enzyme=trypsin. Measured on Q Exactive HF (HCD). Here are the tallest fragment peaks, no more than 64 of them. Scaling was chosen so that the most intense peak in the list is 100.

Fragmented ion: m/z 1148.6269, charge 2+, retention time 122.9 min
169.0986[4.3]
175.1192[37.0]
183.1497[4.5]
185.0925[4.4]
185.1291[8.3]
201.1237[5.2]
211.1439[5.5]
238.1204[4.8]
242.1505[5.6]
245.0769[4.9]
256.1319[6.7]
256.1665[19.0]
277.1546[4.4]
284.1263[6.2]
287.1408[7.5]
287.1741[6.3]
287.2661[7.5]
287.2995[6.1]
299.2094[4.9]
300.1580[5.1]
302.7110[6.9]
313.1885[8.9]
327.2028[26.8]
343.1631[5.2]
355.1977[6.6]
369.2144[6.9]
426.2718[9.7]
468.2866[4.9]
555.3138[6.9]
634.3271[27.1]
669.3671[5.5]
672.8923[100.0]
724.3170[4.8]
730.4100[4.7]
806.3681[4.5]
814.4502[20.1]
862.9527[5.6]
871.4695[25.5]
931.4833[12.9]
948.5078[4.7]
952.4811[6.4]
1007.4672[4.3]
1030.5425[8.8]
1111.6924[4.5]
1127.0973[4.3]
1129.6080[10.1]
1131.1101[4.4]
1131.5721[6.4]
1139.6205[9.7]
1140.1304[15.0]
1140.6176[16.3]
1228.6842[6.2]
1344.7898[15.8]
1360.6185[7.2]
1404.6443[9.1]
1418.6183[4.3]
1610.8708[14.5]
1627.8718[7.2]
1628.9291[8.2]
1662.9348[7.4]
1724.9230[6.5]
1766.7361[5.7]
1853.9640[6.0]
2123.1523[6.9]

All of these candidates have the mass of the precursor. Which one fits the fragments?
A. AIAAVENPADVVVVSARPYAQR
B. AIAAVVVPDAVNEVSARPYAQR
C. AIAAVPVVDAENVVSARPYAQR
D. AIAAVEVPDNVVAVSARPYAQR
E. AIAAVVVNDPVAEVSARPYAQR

Pick A, AIAAVENPADVVVVSARPYAQR.

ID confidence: confident, 99%
Peak assignments:
672.8923	y12++
175.1192	y1
634.3271	y5
327.2028	b4
871.4695	y16++
814.4502	y15++
256.1665	b3
1344.7898	y12
1140.1304	parent-NH3++
1610.8708	y15-NH3
931.4833	y8-NH3
1129.6080	y10-NH3
1139.6205	parent-H2O++
426.2718	b5
1030.5425	y9-NH3
185.1291	b2
1662.9348	b17
1627.8718	y15
555.3138	b6
1724.9230	y16-NH3
952.4811	b10
284.1263	internal PAD
1228.6842	y11-NH3
1853.9640	y17-NH3
242.1505	internal AAV
862.9527	y16-NH3++
669.3671	b7
343.1631	internal VEN
300.1580	internal AVE
299.2094	a4
730.4100	y13++
948.5078	y8
169.0986	internal PA